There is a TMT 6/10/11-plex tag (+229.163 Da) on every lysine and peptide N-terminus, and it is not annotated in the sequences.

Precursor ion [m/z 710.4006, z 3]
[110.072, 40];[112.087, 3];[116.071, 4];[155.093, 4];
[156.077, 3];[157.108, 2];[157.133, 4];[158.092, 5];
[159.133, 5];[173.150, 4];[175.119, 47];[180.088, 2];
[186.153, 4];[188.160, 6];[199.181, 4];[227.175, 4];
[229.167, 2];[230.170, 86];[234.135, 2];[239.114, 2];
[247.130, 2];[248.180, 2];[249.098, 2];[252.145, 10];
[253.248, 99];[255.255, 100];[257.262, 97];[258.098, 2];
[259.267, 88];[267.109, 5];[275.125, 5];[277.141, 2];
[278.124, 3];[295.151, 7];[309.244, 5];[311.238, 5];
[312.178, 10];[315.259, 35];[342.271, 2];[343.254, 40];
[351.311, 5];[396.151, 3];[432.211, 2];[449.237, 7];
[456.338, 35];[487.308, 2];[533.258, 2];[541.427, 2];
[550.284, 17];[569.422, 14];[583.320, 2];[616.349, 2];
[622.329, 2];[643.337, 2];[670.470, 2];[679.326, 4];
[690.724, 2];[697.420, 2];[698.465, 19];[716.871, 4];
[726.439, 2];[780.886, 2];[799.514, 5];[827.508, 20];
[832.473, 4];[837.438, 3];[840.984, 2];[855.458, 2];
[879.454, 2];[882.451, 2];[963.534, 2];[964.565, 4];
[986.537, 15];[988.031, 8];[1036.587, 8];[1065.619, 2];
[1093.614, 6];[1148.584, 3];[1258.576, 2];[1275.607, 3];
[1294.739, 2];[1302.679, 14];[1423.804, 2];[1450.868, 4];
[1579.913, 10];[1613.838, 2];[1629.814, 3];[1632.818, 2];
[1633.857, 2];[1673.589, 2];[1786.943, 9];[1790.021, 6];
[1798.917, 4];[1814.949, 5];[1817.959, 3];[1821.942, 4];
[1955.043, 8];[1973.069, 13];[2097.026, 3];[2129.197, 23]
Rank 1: ILLEEHEKETHHR [very high]
PTMs: only the fixed ones
Elemental formula: C88[13C]8H155N25[15N]2O27
Intensity explained: 46%
Neutral mass: 2128.180 Da
Peak annotations:
ion	m/z
Imm-H	110.072
Imm-R-NH3	112.087
y1-H2O	157.108
y1-NH3	158.092
y1	175.119
whole tag	230.170
y2-NH3	295.151
y2	312.178
a1	315.259
b1	343.254
int. EEH	396.151
y3-NH3	432.211
y3	449.237
b2	456.338
y4-NH3	533.258
a3	541.427
y4	550.284
b3	569.422
y7(2+)	583.320
int. EKE	616.349
y8-NH3(2+)	643.337
a4	670.470
y5	679.326
b4	698.465
y10(2+)	780.886
a5	799.514
b5	827.508
b10-NH3(2+)	832.473
y11(2+)	837.438
b10(2+)	840.984
b6	964.565
y6	1036.587
a7	1065.619
b7	1093.614
y8	1302.679
b8	1450.868
b9	1579.913
y12	1786.943
precursor	2129.197

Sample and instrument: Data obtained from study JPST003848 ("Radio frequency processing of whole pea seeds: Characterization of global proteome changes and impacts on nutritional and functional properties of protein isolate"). Species of origin: Lathyrus oleraceus subsp. oleraceus. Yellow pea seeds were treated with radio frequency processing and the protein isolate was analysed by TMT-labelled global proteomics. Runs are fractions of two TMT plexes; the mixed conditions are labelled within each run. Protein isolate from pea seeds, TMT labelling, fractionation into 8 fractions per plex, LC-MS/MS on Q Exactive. Recorded for this sample: material: seed protein isolate. Protease: trypsin. Measurements were performed with Q Exactive as the instrument.